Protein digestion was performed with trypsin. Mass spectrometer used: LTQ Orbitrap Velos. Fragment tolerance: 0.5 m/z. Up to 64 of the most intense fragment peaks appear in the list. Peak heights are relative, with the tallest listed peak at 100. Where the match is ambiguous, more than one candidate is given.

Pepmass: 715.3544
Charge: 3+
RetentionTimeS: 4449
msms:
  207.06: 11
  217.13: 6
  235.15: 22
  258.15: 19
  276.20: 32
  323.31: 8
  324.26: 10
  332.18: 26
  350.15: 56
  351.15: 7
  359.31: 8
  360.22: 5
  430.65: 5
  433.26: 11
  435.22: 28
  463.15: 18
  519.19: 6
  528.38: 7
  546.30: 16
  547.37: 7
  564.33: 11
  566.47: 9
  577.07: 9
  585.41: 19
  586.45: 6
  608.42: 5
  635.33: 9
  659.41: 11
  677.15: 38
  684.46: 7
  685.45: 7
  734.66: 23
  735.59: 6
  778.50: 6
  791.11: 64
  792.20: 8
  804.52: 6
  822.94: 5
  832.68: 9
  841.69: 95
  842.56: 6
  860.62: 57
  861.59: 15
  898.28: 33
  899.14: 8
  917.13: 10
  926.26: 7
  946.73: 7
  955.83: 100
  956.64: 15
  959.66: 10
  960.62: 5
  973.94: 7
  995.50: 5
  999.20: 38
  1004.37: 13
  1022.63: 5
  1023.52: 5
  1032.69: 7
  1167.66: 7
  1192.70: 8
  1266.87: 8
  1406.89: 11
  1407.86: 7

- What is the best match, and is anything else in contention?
  FSDLTLDETYVPKPFDEK - 0.99

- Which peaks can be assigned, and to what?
  - 955.83: y16^2
- 841.69: y14^2
- 791.11: y13^2
- 860.62: y7
- 350.15: b3
- 677.15: y11^2
- 999.20: y17^2
- 898.28: y15^2
- 276.20: y2
- 435.22: a4
- 332.18: b3-H2O
- 734.66: y12^2
- 235.15: b2
- 258.15: y2-H2O
- 463.15: b4
- 546.30: b5-H2O
- 861.59: y7 iso1
- 659.41: b6-H2O
- 207.06: a2
- 564.33: b5
- 959.66: y8
- 635.33: y5
- 832.68: y14-H2O^2
- 351.15: b3 iso1
- 547.37: b5-H2O iso1
- 217.13: b2-H2O
- 1022.63: b9
- 960.62: y8 iso1